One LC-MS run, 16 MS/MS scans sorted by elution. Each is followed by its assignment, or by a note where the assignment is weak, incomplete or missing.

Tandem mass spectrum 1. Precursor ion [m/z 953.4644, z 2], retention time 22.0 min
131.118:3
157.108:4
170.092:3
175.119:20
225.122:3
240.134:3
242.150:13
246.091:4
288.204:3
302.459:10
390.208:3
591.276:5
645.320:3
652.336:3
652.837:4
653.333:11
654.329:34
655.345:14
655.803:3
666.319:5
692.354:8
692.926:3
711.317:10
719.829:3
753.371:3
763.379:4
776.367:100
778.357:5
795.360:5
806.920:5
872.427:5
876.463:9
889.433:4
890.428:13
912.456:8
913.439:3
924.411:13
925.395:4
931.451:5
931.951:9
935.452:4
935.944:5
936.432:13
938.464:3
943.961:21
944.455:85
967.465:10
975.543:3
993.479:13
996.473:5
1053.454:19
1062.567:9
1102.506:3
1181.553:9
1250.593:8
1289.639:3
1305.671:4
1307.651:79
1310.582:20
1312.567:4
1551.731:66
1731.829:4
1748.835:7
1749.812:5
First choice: RQLQEQEGMSQQSVTR as its M+1 isotope (low)
Peak assignments:
157.108,y1-H2O
175.119,y1
655.345,b5
912.456,b7
943.961,prec-H2O++
944.455,prec-NH3++
993.479,y9
1250.593,y11
1731.829,y15-NH3
1748.835,y15

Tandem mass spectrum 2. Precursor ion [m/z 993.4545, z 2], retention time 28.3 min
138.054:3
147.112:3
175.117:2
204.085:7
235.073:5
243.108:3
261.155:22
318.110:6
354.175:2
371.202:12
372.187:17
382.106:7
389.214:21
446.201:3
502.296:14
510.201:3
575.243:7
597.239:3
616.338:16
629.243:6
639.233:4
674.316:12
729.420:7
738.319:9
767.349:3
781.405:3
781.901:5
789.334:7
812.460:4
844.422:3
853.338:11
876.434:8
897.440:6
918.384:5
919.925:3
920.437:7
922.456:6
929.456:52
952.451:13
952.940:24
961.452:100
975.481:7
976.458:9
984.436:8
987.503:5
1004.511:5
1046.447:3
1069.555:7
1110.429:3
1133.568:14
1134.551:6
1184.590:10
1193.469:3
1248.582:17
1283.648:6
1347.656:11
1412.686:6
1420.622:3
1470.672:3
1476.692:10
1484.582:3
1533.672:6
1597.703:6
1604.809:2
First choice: MSM(+31.99)KEVDEQM(+15.99)LNIQNK (medium) / M(+31.99)SMKEVDEQM(+15.99)LNIQNK (very low)
The peaks do not settle the modification site.
Peak assignments under the best match:
147.112,y1
261.155,y2
371.202,y3-H2O
372.187,y3-NH3
382.106,b3
389.214,y3
502.296,y4
510.201,b4
616.338,y5
629.243,b10++
639.233,b5
674.316,y11++
729.420,y6
738.319,b6
812.460,y7-CH4SO
853.338,b7
961.452,prec-CH4SO++
984.436,prec-H2O++
987.503,y8-NH3
1004.511,y8
1069.555,y9-CH4SO
1110.429,b9
1133.568,y9
1184.590,y10-CH4SO
1193.469,b10-CH4SO
1248.582,y10
1283.648,y11-CH4SO
1347.656,y11
1412.686,y12-CH4SO
1476.692,y12
1484.582,b12
1597.703,b13
1604.809,y13

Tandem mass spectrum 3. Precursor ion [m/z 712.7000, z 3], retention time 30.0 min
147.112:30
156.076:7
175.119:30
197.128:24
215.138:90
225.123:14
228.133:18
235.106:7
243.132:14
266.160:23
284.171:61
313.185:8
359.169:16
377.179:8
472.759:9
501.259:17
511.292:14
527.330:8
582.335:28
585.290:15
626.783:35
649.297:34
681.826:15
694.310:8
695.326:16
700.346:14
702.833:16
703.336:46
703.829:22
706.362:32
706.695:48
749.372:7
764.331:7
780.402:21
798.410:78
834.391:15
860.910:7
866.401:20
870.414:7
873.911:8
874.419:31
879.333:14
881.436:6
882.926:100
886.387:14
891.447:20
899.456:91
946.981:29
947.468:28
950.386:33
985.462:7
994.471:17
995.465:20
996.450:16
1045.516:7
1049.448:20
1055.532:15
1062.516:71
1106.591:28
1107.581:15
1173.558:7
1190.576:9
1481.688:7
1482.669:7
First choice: EIKPSKDFQYTSEANIHK as its M+1 isotope (high)
Cleavages seen: 11 of 17
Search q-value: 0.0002
Peak assignments:
147.112,y1
215.138,a2
225.123,b2-H2O
228.133,internal NI
243.132,b2
266.160,y2-H2O
284.171,y2
313.185,internal KPS
511.292,y4
582.335,y5
703.336,internal PSKDFQ
706.362,prec-H2O+++
706.695,prec-NH3+++
780.402,y7-H2O
798.410,y7
834.391,y14++
860.910,b15-H2O++
873.911,y15-H2O++
874.419,y15-NH3++
881.436,y8-H2O
882.926,y15++
899.456,y8
946.981,y16++
1062.516,y9
1173.558,y10-NH3
1190.576,y10

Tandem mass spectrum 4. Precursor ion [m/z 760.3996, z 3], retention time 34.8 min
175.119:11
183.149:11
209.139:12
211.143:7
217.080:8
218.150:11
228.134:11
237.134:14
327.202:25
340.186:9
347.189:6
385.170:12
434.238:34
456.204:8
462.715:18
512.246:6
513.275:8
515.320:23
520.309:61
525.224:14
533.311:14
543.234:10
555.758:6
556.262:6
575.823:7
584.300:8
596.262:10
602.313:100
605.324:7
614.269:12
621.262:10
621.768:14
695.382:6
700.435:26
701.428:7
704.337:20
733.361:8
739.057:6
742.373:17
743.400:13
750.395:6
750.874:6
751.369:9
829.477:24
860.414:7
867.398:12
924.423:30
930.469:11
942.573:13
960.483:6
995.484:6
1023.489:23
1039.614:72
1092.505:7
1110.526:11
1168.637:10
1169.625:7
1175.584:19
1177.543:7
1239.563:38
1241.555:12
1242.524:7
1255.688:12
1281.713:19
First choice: VRAETM(+15.99)YGVSEPLEGKPVTAK as its M+1 isotope (high)
Cleavages seen: 10 of 20
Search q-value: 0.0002
Peak assignments:
183.149,internal PL-CO
211.143,internal PL
217.080,internal SE
218.150,y2
340.186,internal EPL
462.715,b8++
512.246,b9++
515.320,y5
520.309,y10++
555.758,b10++
556.262,b10++ 13C
575.823,y11-H2O++
700.435,y7
704.337,b6
829.477,y8
867.398,b7
924.423,b8
1023.489,b9
1039.614,y10
1092.505,b10-H2O
1110.526,b10
1239.563,b11
1255.688,y12

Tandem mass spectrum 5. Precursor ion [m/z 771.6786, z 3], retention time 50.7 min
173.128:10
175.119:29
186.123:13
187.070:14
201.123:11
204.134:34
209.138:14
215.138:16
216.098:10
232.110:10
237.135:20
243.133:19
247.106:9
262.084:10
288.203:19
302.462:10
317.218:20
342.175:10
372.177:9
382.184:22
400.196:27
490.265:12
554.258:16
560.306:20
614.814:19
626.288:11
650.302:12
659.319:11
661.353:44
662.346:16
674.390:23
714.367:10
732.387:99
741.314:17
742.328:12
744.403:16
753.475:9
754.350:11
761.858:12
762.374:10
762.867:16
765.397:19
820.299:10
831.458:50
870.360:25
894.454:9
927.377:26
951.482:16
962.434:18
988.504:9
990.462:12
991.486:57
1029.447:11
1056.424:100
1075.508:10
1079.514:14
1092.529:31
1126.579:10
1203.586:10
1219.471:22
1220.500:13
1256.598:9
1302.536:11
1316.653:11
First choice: HVYPEDEGEYTC(+57.02)VATNELGK as its M+2 isotope (high)
Cleavages seen: 15 of 19
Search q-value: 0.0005
Peak assignments:
186.123,y2-H2O
187.070,internal EG
204.134,y2
209.138,a2
215.138,internal EL-CO
216.098,internal TN
237.135,b2
243.133,internal EL
262.084,internal TC(+57.02)
317.218,y3
382.184,b3-H2O
400.196,b3
560.306,y5
626.288,b5
661.353,y6
714.367,y7-H2O
732.387,y7
741.314,b6
831.458,y8
870.360,b7
927.377,b8
991.486,y9
1029.447,y18-NH3++
1056.424,b9
1075.508,y10-NH3
1092.529,y10
1219.471,b10
1302.536,b11-H2O

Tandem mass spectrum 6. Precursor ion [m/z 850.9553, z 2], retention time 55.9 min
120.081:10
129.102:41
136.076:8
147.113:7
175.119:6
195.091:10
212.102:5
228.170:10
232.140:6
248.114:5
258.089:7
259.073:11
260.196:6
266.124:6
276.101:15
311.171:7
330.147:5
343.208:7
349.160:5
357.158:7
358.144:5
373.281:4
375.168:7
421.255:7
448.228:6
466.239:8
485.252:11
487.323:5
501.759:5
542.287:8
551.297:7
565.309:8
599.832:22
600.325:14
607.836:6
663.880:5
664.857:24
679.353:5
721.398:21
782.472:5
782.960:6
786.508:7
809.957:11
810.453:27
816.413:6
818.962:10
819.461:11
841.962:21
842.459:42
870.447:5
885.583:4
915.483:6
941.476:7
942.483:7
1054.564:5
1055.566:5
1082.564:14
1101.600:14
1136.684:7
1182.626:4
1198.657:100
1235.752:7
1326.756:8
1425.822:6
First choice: QM(+15.99)VKPPVQVFGLEGR (fairly high)
Cleavages seen: 6 of 14
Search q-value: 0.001
Protein: Oligomycin sensitivity conferral protein (100117146, A0A7M6UP33)
Peak assignments:
120.081,imm. F
175.119,y1
212.102,b2-CH4SO
228.170,internal VK
232.140,y2
258.089,b2-H2O
259.073,b2-NH3
276.101,b2
311.171,b3-CH4SO
357.158,b3-H2O
358.144,b3-NH3
375.168,b3
485.252,b4-H2O
599.832,y11++
663.880,y12++
679.353,b6-H2O
818.962,prec-CH4SO++
819.461,prec-CH4SO++ 13C
841.962,prec-H2O++
842.459,prec-H2O++ 13C
1101.600,y10
1198.657,y11
1326.756,y12
1425.822,y13

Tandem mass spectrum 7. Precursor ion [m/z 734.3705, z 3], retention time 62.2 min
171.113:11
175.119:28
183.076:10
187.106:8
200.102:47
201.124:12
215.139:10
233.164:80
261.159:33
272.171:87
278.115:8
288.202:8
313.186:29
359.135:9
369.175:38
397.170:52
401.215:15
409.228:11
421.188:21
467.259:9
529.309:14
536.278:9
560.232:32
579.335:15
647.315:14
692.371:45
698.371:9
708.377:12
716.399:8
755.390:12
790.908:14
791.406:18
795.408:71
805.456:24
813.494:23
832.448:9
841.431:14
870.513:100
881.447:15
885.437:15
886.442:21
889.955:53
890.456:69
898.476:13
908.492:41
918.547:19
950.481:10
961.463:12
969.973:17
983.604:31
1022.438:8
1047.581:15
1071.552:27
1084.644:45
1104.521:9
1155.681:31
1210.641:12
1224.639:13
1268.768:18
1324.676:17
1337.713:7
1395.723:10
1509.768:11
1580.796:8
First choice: FIC(+57.02)PTANANYELIYKEPR as its M+2 isotope (high)
Cleavages seen: 16 of 17
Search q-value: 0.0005
Protein: Integrin alpha-2 domain-containing protein (100117073, A0A7M7LUC0)
Peak assignments:
175.119,y1
233.164,a2
261.159,b2
272.171,y2
359.135,internal C(+57.02)PT
401.215,y3
421.188,b3
529.309,y4
692.371,y5
698.371,y11++
755.390,y12++
790.908,y13++
791.406,y13++ 13C
805.456,y6
841.431,y14++
881.447,y15-NH3++
889.955,y15++
890.456,y15++ 13C
918.547,y7
961.463,y16-NH3++
969.973,y16++
1047.581,y8
1210.641,y9
1324.676,y10
1395.723,y11
1509.768,y12
1580.796,y13

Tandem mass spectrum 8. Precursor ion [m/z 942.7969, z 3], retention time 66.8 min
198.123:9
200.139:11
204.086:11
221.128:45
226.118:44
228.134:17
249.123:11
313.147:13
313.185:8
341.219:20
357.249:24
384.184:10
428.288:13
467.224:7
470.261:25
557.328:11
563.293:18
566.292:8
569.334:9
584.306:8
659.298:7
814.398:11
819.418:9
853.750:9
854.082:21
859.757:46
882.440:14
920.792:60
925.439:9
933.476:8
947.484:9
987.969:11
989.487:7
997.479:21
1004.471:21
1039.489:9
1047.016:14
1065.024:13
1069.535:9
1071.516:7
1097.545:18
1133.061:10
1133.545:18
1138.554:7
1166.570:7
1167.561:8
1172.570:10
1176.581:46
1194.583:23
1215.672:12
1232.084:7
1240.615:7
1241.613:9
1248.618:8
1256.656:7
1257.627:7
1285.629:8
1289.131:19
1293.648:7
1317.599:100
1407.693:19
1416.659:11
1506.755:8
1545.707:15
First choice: TFPQSATVTEGEAVNVSC(+57.02)KFDEAPLK as its M+1 isotope (high)
Cleavages seen: 17 of 25
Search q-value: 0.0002
Peak assignments:
221.128,a2
249.123,b2
313.185,internal VNV
357.249,y3
428.288,y4
557.328,y5
584.306,internal PQSATV
814.398,b8-H2O
819.418,y7
859.757,y24+++
882.440,y16++
933.476,b9
997.479,y18++
1047.016,y19++
1097.545,y20++
1133.061,y21++
1167.561,y22-H2O++
1176.581,y22++
1194.583,y10
1232.084,y23-NH3++
1240.615,y23++
1289.131,y24++
1293.648,y11
1407.693,y12
1506.755,y13

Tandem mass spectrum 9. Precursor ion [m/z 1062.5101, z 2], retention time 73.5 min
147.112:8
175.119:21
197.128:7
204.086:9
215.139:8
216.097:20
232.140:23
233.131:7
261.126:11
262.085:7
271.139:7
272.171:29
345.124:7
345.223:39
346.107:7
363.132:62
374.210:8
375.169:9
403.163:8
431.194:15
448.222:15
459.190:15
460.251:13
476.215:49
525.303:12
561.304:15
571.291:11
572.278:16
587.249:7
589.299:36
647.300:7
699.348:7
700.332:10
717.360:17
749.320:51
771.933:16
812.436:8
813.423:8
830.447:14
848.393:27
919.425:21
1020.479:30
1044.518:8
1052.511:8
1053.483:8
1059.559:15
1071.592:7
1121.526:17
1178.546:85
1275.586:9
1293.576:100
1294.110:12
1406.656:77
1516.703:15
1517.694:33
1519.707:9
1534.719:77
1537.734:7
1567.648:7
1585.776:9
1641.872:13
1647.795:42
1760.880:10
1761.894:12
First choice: TNM(+15.99)LLQLDGTTAVC(+57.02)EDIGR as its M+1 isotope (high)
Cleavages seen: 17 of 18
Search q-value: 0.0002
Protein: Mitochondrial-processing peptidase subunit beta (100115333, A0A7M6UG10)
Peak assignments:
175.119,y1
216.097,b2
232.140,y2
233.131,internal M(+15.99)L-CO
261.126,internal M(+15.99)L
262.085,internal NM(+15.99)
345.124,b3-H2O
345.223,y3
346.107,b3-NH3
363.132,b3
374.210,internal M(+15.99)LL
375.169,internal NM(+15.99)L
448.222,a4
459.190,b4-NH3
460.251,y4
476.215,b4
525.303,b5-CH4SO
561.304,a5
571.291,b5-H2O
572.278,b5-NH3
589.299,b5
699.348,b6-H2O
700.332,b6-NH3
717.360,b6
749.320,y6
812.436,b7-H2O
813.423,b7-NH3
830.447,b7
848.393,y7
919.425,y8
1020.479,y9
1053.483,prec-NH3++
1121.526,y10
1178.546,y11
1293.576,y12
1406.656,y13
1516.703,b14-H2O
1517.694,b14-NH3
1534.719,b14
1647.795,y15
1760.880,y16
1761.894,y16 13C

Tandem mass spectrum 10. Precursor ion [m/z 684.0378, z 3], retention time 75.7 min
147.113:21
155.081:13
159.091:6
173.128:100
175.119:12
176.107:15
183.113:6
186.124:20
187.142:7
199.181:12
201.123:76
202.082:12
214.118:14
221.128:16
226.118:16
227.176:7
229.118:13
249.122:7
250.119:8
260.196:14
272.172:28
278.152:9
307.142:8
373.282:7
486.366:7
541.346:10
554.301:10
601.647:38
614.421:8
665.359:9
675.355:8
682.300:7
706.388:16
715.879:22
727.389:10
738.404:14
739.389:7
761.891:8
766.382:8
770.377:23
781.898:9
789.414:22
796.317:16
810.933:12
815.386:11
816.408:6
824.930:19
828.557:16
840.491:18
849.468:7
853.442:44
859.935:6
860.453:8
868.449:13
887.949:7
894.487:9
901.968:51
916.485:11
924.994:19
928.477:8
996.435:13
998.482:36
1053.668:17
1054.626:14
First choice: SLLDSNHNDPQTLQLILK as its M+1 isotope (high)
Cleavages seen: 10 of 17
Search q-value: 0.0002
Protein: Armadillo repeat-containing protein 6 homolog (100119665, A0A7M7LLX3)
Peak assignments:
147.113,y1
173.128,a2
183.113,b2-H2O
187.142,y3++
201.123,b2
260.196,y2
373.282,y3
486.366,y4
614.421,y5
810.933,y14++
828.557,y7
859.935,y15-NH3++
868.449,y15++
916.485,y16-NH3++
924.994,y16++
996.435,b9
1053.668,y9

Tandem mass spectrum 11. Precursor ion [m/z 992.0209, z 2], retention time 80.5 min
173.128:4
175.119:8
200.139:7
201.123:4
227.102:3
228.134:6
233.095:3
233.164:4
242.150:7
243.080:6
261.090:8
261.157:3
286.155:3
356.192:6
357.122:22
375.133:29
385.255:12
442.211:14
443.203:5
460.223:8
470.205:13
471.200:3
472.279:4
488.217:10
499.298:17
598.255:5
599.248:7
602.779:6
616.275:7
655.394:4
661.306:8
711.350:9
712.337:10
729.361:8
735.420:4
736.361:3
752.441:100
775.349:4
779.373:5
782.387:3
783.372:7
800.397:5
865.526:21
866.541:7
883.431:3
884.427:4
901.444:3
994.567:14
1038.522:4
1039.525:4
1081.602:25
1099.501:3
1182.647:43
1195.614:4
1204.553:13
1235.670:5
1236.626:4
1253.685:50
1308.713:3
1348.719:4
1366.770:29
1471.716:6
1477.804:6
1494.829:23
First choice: EMNIQLATSEIPGVNPIR as its M+1 isotope (high)
Cleavages seen: 14 of 17
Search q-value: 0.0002
Protein: RRM domain-containing protein (A0A7M6UUY5)
Peak assignments:
175.119,y1
200.139,internal NI-CO
228.134,internal NI
233.095,a2
242.150,internal IQ
243.080,b2-H2O
261.090,b2
356.192,internal NIQ
357.122,b3-H2O
375.133,b3
385.255,y3
460.223,a4
470.205,b4-H2O
488.217,b4
499.298,y4
599.248,b5-NH3
616.275,b5
655.394,y6
711.350,b6-H2O
712.337,b6-NH3
729.361,b6
735.420,y7-NH3
752.441,y7
782.387,b7-H2O
783.372,b7-NH3
800.397,b7
865.526,y8
883.431,b8-H2O
884.427,b8-H2O 13C
901.444,b8
994.567,y9
1081.602,y10
1099.501,b10-H2O
1182.647,y11
1235.670,y12-H2O
1253.685,y12
1366.770,y13
1477.804,y14-NH3
1494.829,y14

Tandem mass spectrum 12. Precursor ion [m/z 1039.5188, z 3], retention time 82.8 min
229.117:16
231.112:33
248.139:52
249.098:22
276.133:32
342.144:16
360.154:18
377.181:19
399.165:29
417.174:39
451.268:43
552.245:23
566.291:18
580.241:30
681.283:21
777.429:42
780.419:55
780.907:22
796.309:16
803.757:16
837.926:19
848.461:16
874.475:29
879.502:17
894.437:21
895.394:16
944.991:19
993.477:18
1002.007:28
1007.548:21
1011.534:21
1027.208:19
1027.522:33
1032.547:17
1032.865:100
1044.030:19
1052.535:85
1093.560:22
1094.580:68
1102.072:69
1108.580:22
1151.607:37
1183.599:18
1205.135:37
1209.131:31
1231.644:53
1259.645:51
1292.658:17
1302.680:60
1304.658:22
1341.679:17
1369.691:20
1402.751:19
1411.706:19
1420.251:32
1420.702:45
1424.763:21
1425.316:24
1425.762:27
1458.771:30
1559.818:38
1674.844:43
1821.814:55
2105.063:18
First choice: QFTGYTDVVTNTIDTGVAHSQVTLDYLR as its M+2 isotope (high)
Cleavages seen: 20 of 27
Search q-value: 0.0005
Peak assignments:
229.117,internal ID
248.139,a2
276.133,b2
360.154,b3-NH3
377.181,b3
417.174,b4-NH3
451.268,y3
566.291,y4
580.241,b5-NH3
681.283,b6-NH3
780.419,y6
796.309,b7-NH3
837.926,y15++
879.502,y7
895.394,b8-NH3
944.991,y17++
993.477,b9-H2O
1002.007,y18++
1007.548,y8
1044.030,y19-NH3++
1052.535,y19++
1093.560,y20-NH3++
1094.580,y9
1102.072,y20++
1151.607,y21++
1209.131,y22++
1231.644,y10
1259.645,y23++
1302.680,y11
1369.691,y25++
1411.706,y26-NH3++
1458.771,y13
1559.818,y14
1674.844,y15

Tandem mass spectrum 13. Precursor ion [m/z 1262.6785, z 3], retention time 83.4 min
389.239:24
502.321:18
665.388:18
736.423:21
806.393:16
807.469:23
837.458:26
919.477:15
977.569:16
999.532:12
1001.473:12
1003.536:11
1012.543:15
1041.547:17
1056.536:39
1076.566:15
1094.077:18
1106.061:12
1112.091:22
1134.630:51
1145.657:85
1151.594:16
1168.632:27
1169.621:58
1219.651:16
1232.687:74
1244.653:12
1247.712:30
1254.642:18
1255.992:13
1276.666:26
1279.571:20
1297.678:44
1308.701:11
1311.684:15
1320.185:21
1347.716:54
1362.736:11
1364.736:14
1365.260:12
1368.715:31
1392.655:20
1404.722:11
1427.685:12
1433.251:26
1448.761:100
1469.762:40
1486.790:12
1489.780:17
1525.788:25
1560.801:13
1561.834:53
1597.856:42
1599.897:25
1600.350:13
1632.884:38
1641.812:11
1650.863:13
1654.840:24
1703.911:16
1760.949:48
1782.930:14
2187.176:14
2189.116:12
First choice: LIEETGYLHIQATKPETVGAALTDSPAGLAAYILEK as its M+2 isotope (high)
Cleavages seen: 22 of 35
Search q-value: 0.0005
Protein: Epoxide hydrolase (EH1, B3U0E6)
Peak assignments:
389.239,y3
502.321,y4
665.388,y5
736.423,y6
806.393,b7
807.469,y7
919.477,b8
977.569,y9
1003.536,b18-H2O++
1012.543,b18++
1056.536,b9
1076.566,b20++
1094.077,y22++
1112.091,b21++
1145.657,y11
1168.632,b22++
1169.621,b10
1232.687,y12
1255.992,prec-H2O+++
1276.666,b24++
1297.678,b11
1320.185,b25++
1347.716,y13
1364.736,y27++
1368.715,b12
1448.761,y14
1469.762,b13
1561.834,y15
1597.856,b14
1632.884,y16
1703.911,y17
1760.949,y18
2187.176,y22

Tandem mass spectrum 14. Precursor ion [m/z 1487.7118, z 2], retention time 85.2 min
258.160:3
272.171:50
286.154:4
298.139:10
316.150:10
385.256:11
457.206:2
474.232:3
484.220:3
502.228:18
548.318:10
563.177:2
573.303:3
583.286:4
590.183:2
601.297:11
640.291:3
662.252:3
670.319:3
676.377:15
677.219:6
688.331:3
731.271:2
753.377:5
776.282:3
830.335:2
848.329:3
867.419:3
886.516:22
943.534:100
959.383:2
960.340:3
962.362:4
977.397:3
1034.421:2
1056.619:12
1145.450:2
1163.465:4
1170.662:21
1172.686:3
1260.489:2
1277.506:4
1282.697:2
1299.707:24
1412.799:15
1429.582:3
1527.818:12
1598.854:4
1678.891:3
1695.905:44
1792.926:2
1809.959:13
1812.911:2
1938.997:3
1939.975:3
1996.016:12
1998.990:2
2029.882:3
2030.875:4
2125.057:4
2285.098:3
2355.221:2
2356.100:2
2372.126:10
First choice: DTVWVSC(+57.02)EGENPADIENIGPIQYIPR as its M+2 isotope (high)
Cleavages seen: 21 of 25
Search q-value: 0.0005
Protein: Sodium/potassium-transporting ATPase subunit beta-2 (100120521, A0A7M7G561)
Peak assignments:
258.160,internal VW-CO
272.171,y2
286.154,internal VW
298.139,b3-H2O
316.150,b3
385.256,y3
474.232,a4
484.220,b4-H2O
502.228,b4
548.318,y4
573.303,a5
583.286,b5-H2O
601.297,b5
640.291,internal PADIEN
670.319,b6-H2O
676.377,y5
688.331,b6
886.516,y7
943.534,y8
959.383,b8-H2O
977.397,b8
1034.421,b9
1056.619,y9
1145.450,b10-H2O
1163.465,b10
1170.662,y10
1260.489,b11-NH3
1277.506,b11
1299.707,y11
1412.799,y12
1527.818,y13
1598.854,y14
1678.891,y15-NH3
1695.905,y15
1792.926,y16-NH3
1809.959,y16
1938.997,y17
1996.016,y18
2029.882,b18
2030.875,b18 13C
2125.057,y19
2285.098,y20
2372.126,y21

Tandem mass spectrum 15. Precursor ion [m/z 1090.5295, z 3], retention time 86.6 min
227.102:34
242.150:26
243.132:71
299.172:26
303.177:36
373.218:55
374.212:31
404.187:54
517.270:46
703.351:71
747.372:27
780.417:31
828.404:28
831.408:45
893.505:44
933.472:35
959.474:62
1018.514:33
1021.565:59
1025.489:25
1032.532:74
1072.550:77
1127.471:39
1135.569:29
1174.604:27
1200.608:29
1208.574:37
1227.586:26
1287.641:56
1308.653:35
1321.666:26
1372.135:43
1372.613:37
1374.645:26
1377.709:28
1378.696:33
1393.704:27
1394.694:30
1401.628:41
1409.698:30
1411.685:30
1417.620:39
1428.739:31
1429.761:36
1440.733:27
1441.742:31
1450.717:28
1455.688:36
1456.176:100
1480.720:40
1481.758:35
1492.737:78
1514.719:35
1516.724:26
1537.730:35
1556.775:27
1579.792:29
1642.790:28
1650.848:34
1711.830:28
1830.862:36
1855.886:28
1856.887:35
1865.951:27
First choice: VHLETSLLQWADYSSSYSQLQQWINDR as its M+2 isotope (high)
Cleavages seen: 15 of 26
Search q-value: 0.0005
Peak assignments:
404.187,y3
517.270,y4
703.351,y5
780.417,b7
831.408,y6
893.505,b8
959.474,y7
1021.565,b9
1025.489,b18-H2O++
1072.550,y8
1200.608,y9
1287.641,y10
1393.704,b12
1450.717,y11
1480.720,b25-H2O++
1537.730,y12
1556.775,b13

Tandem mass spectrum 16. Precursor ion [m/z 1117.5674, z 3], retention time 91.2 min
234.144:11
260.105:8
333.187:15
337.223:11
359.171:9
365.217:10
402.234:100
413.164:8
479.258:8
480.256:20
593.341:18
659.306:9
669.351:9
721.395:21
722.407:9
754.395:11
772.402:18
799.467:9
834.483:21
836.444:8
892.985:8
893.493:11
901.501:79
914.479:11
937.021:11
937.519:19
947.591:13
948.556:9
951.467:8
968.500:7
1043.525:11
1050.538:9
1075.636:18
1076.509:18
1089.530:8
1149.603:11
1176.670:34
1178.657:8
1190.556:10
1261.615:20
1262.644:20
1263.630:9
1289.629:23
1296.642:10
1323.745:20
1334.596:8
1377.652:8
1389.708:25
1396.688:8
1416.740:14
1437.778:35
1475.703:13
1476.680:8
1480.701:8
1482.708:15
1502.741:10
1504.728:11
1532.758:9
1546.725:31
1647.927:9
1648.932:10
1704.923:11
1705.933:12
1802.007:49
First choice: C(+57.02)VVAATGIPLSELEMFAASLNVSSQDSAVPASK as its M+1 isotope (fairly high)
Cleavages seen: 8 of 32
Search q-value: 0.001
Protein: Cytochrome b-c1 complex subunit 2, mitochondrial (100124277, A0A7M6UFT2)
Peak assignments:
234.144,y2
260.105,b2
359.171,b3
402.234,y4
659.306,b7
754.395,b8-H2O
772.402,b8
1076.509,y11
1289.629,y13

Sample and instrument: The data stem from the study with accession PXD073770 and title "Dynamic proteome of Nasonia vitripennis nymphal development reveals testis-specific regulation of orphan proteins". This one is from Nasonia vitripennis. Enzymatic digestion was performed using trypsin. The mass spectrometer was Q Exactive HF.